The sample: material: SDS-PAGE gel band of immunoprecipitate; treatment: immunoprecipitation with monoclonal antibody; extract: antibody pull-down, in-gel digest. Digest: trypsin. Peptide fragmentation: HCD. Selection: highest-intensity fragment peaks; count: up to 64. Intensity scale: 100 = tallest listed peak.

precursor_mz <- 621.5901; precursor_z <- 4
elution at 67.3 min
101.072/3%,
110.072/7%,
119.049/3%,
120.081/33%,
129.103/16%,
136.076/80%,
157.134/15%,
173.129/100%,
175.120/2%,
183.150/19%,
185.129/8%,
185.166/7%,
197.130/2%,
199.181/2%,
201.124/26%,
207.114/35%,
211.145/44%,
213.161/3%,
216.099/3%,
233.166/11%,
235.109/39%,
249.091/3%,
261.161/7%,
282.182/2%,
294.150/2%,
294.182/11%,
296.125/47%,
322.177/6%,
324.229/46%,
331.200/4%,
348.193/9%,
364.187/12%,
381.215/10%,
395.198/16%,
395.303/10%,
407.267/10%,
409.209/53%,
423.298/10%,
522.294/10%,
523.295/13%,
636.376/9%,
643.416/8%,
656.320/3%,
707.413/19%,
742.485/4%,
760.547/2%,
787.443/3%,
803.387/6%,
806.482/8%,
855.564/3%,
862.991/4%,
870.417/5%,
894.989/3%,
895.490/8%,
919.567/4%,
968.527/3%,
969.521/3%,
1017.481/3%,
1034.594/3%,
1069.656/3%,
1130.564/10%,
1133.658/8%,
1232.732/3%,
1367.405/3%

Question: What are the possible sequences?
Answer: SLYALFSQFGHVVDIVALKTM(ox)K [very high]

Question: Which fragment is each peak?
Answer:
- 101.072: Imm-Q
- 110.072: Imm-H
- 120.081: Imm-F
- 129.103: y1-18
- 136.076: Imm-Y
- 157.134: int. AL-28
- 173.129: a2
- 185.129: int. AL
- 185.166: int. IV-28
- 201.124: b2
- 207.114: int. YA-28
- 213.161: int. IV
- 216.099: int. SQ
- 233.166: int. LF-28
- 235.109: int. YA
- 249.091: int. TM(ox)
- 261.161: int. LF
- 294.150: y2
- 331.200: y3-64
- 348.193: int. LYA
- 364.187: b3
- 395.198: y3
- 523.295: y4
- 636.376: y5
- 643.416: y6-64
- 707.413: y6
- 742.485: y7-64
- 787.443: y14^2+
- 806.482: y7
- 855.564: y8-64
- 862.991: y16-64^2+
- 894.989: y16^2+
- 919.567: y8
- 968.527: y17^2+
- 1034.594: y9
- 1133.658: y10
- 1232.732: y11

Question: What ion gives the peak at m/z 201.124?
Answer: The signal at m/z 201.124 corresponds to b2, namely the first 2 residues (SL), charge 1+.

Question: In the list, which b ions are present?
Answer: b2 and b3.